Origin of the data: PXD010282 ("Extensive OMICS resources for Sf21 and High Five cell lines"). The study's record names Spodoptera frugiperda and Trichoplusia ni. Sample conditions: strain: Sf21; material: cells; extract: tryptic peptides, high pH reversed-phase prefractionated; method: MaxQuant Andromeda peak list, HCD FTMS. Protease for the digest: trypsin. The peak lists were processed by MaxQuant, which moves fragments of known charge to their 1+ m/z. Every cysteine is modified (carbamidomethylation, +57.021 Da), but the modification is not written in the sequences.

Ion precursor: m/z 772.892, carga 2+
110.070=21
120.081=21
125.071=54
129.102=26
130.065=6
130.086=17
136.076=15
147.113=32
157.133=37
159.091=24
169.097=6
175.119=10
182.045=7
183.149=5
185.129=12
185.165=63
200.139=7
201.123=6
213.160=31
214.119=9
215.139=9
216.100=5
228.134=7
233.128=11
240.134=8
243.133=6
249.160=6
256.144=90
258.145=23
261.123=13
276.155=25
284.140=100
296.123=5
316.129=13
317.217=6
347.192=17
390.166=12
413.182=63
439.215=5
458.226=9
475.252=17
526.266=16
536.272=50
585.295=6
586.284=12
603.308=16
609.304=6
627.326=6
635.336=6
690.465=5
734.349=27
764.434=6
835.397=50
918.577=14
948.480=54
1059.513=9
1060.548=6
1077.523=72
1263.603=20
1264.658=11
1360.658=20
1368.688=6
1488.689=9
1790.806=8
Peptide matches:
- ALPWELTMQQAEK (0.99)
Modified residues: none
Molecular formula: C69H109N17O21S
Monoisotopic mass: 1543.7705 Da
Bond coverage: 11 of 12
Protein match: Squamous cell carcinoma antigen recognized by T-cells 3 isoform X1 (LOC118274645, A0A9R0DCK6)
Protein positions: 358-370
Protein's organism: Spodoptera frugiperda
Marked peaks:
110.070=21 ?
120.081=21 ?
125.071=54 ?
129.102=26 y1-18
130.065=6 ?
130.086=17 y1-17
136.076=15 ?
147.113=32 y1
157.133=37 a2
159.091=24 immonium W
169.097=6 ?
175.119=10 ?
182.045=7 ?
183.149=5 ?
185.129=12 b2
185.165=63 ?
200.139=7 ?
201.123=6 ?
213.160=31 ?
214.119=9 ?
215.139=9 ?
216.100=5 ?
228.134=7 ?
233.128=11 ?
240.134=8 ?
243.133=6 ?
249.160=6 ?
256.144=90 ?
258.145=23 y2-18
261.123=13 ?
276.155=25 y2
284.140=100 ?
296.123=5 ?
316.129=13 ?
317.217=6 ?
347.192=17 y3
390.166=12 ?
413.182=63 internal PWE
439.215=5 ?
458.226=9 y4-17
475.252=17 y4
526.266=16 internal LPWE
536.272=50 ?
585.295=6 y5-18
586.284=12 y5-17
603.308=16 y5
609.304=6 ?
627.326=6 ?
635.336=6 ?
690.465=5 ?
734.349=27 y6
764.434=6 ?
835.397=50 y7
918.577=14 ?
948.480=54 y8
1059.513=9 y9-18
1060.548=6 ?
1077.523=72 y9
1263.603=20 y10
1264.658=11 ?
1360.658=20 y11
1368.688=6 ?
1488.689=9 ?
1790.806=8 ?